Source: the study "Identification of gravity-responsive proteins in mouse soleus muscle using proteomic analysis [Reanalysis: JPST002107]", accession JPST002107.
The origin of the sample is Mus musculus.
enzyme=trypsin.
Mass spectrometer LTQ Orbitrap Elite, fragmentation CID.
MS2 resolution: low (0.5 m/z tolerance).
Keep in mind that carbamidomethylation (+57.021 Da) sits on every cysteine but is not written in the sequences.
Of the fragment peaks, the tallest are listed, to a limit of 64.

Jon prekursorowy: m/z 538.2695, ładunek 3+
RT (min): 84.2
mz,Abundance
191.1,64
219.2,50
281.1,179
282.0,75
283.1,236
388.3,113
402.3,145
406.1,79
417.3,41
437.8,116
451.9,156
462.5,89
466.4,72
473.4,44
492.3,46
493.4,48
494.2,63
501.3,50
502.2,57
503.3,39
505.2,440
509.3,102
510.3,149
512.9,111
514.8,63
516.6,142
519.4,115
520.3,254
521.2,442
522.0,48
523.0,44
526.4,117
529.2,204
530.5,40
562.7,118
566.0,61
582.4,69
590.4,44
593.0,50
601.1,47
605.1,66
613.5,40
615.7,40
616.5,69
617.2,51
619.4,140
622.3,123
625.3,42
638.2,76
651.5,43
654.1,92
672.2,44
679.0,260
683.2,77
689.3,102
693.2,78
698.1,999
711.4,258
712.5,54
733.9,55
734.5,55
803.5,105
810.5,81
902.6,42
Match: AFWRELVECFQK
Confidence in the match: 0.99
PTMs: only the fixed ones; Intensity explained: 34%; Bonds covered: 8 of 11; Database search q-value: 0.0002; Species: Mus musculus
Marked peaks: {"191.1": "a2", "219.2": "b2", "281.1": "b4++", "402.3": "b6++", "451.9": "b7++", "462.5": "y7++", "516.6": "b8++", "582.4": "y4", "605.1": "y9++", "698.1": "y10++", "711.4": "y5", "712.5": "y5 13C", "733.9": "b11++", "803.5": "b6", "810.5": "y6", "902.6": "b7"}